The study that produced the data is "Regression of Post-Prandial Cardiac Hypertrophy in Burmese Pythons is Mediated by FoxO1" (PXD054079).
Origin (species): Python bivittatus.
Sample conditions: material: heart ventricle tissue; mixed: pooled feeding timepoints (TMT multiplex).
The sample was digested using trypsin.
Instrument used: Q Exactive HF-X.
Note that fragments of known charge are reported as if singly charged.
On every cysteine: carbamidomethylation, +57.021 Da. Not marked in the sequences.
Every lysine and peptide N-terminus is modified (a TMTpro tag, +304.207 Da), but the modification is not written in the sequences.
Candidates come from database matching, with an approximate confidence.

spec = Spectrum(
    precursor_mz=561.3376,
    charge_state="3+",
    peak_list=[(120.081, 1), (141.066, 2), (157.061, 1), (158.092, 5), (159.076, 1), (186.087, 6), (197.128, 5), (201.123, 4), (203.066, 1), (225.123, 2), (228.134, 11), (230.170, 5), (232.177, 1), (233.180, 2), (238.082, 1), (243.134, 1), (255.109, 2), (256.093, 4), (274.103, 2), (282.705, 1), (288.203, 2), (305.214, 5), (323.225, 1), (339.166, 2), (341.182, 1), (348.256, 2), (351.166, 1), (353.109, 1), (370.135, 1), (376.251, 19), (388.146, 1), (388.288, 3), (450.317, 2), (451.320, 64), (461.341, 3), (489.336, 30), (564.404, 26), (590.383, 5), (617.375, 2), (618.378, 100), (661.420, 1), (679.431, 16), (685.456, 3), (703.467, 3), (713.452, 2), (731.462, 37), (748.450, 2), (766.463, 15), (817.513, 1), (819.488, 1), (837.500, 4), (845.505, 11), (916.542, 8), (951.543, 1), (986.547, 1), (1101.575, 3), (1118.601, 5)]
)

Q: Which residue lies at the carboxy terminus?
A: K, lysine.

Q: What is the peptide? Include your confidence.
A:
#1 AIEINASDIK	99%

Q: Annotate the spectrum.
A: y1+ 451.320, y2+ 564.404, y2++ 282.705, y3+ 679.431, y4+ 766.463, y5+ 837.500, y6+ 951.543, b1+ 376.251, b2+ 489.336, b3+ 618.378, b4+ 731.462, b5+ 845.505, b6+ 916.542, b8+ 1118.601, y3-H2O+ 661.420, y4-H2O+ 748.450, y5-H2O+ 819.488, b4-H2O+ 713.452, b7-NH3+ 986.547, b8-NH3+ 1101.575, a1+ 348.256, a2+ 461.341, a3+ 590.383, a4+ 703.467, a5+ 817.513, int AS-H2O 141.066, int NA-CO 158.092, int AS 159.076, int NA 186.087, int SD 203.066, int IE-H2O 225.123, int IN 228.134, int IE 243.134, int ASD-H2O 256.093, int ASD 274.103, int NASD 388.146, intact tag 305.214

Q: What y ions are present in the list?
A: y1, y2, y3, y4, y5 and y6.

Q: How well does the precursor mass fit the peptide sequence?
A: Calculated m/z 561.3375 implies an error of +0.1 ppm.

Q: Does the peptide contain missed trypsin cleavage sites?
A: No, none.